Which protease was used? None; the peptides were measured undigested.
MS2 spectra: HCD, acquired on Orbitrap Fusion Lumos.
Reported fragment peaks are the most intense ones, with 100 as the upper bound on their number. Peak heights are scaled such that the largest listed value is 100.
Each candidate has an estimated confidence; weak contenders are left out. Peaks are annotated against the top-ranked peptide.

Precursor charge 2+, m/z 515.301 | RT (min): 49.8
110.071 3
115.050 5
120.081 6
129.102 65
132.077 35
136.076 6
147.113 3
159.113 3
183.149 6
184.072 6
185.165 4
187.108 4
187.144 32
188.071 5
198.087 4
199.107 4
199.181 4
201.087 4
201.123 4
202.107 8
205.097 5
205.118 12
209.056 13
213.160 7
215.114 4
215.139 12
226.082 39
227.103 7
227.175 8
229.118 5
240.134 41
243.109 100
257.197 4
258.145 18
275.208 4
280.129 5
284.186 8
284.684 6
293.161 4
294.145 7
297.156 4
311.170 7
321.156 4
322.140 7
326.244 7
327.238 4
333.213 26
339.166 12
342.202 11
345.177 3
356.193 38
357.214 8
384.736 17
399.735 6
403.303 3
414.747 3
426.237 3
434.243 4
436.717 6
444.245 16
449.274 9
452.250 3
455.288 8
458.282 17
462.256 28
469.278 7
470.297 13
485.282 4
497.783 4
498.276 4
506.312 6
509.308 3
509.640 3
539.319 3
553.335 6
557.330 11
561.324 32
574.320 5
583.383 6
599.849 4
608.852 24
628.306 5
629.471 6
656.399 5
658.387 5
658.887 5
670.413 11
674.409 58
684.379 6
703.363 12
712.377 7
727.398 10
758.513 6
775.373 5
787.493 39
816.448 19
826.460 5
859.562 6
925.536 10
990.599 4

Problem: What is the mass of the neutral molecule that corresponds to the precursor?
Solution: In daltons, 1028.587, from (m/z − 1.00728) × 2.

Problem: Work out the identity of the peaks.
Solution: y2+ +SV = 205.118 | y3+ +K = 333.213 | y4+ +E = 462.256 | y5+ +V = 561.324 | y6+ +L = 674.409 | y7+ +I = 787.493 | y8++ +Q = 458.282 | b2+ +NQ = 243.109 | b3+ +I = 356.193 | b4+ +L = 469.278 | y2-H2O+ = 187.108 | y4-H2O+ = 444.245 | y6-H2O+ = 656.399 | y8-H2O++ = 449.274 | b2-NH3+ = 226.082 | b3-NH3+ = 339.166 | b4-NH3+ = 452.250 | a2+ = 215.114 | internal-ILV = 326.244 | internal-LVE = 342.202 | internal-EKS = 345.177 | internal-VEK = 357.214 | internal-ILVE = 455.288 | internal-LVEK = 470.297

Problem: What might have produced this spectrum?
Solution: NQILVEKSV [99%]
Apparently also in the isolation window: KVVPEMTEILKKK [z=3] - y1+ = 147.113 | y2+ = 275.208 | b3+ = 327.238 | y3+ = 403.303 | b5+ = 553.335 | y5+ = 629.471 | b6+ = 684.379 | y6+ = 758.513 | y7+ = 859.562 | y8+ = 990.599